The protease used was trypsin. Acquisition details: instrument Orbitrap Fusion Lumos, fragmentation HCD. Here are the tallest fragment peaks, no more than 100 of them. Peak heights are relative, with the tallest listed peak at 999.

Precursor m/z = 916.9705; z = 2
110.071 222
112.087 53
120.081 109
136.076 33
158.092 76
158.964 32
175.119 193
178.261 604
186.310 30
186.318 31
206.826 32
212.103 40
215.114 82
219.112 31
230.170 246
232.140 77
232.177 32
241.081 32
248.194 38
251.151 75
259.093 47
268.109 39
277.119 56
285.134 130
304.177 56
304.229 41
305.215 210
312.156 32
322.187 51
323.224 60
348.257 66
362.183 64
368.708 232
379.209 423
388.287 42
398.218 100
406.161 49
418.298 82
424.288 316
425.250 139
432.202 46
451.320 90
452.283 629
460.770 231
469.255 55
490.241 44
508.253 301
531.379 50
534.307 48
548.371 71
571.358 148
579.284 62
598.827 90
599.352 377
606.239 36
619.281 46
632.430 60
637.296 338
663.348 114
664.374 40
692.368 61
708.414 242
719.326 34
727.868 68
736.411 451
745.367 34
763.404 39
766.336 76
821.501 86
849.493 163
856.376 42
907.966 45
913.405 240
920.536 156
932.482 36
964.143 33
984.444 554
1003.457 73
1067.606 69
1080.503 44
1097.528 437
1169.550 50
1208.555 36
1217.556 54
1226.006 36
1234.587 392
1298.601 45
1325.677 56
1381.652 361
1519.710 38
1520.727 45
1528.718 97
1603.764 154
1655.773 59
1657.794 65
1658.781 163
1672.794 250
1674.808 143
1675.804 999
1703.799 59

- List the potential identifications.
  (+304.21)-FFHLAFEEEFGR
Confidence in the match: 99%

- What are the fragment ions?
  imm. H	110.071
imm. R-NH3	112.087
imm. F	120.081
y1-NH3	158.092
y1	175.119
y2-NH3	215.114
int(AF)	219.112
y2	232.140
int(EE-H2O)	241.081
int(HL)	251.151
int(EE)	259.093
int(FE)	277.119
int(FH)	285.134
intact tag	305.215
int(HLA)	322.187
y3-NH3	362.183
y3	379.209
int(FHL)	398.218
int(FEE)	406.161
a1	424.288
b1	452.283
int(FHLA)	469.255
y4-H2O	490.241
y4	508.253
b6^2+	534.307
a2	571.358
b7^2+	598.827
b2	599.352
y5-H2O	619.281
y5	637.296
b8^2+	663.348
a3	708.414
b9^2+	727.868
b3	736.411
y6	766.336
a4	821.501
b4	849.493
p-H2O^2+	907.966
y7	913.405
b5	920.536
y8	984.444
b6	1067.606
y9-NH3	1080.503
y9	1097.528
y10-NH3	1217.556
y10	1234.587
b8	1325.677
y11	1381.652

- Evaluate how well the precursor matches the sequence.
  By calculation the m/z is 916.9682, which means an error of +2.5 ppm.